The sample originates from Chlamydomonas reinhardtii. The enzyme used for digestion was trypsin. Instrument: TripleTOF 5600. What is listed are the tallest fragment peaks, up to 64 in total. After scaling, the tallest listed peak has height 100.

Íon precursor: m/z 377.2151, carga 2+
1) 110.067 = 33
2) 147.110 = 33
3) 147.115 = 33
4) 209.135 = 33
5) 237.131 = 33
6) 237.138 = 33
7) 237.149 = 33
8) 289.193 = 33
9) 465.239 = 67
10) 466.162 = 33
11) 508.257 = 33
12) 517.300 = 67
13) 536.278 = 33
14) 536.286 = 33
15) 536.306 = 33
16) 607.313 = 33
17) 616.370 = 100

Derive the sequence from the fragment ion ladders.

Since the precursor at m/z 377.2151 has charge 2+, its neutral mass is 752.416 Da.

y series | from C-terminus | start H2O + H+ (19.018):
y1 147.110: +128.092 = K
y 517.300: +370.190 = an unresolved gap
y 616.370: +99.070 = V
From the last y ion to the intact peptide (MH+): 137.05 = H

In the b series, reading runs from the N-terminus and begins at a proton (1.007):
b2 237.138: +236.131 = tentatively H + V, order unknown
b4 465.239: +228.101 = tentatively D + L/I, or E + V, or M + P, or N + N, order unknown
b5 536.286: +71.047 = A
b6 607.313: +71.027 = A
MH+ less water exceeds the last b ion by 128.10, corresponding to K

What the steps support is HV[228.101 Da]AAK; they leave the rest open.

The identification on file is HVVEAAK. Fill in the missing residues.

VE accounts for the 228.101 gap (calc. 228.111).
Whole peptide: calculated 752.418 Da, measured 752.416.

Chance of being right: 99%
Identified fragments: 147.110 -> y1 | 517.300 -> y5 | 616.370 -> y6 | 237.138 -> b2 | 465.239 -> b4 | 536.286 -> b5 | 607.313 -> b6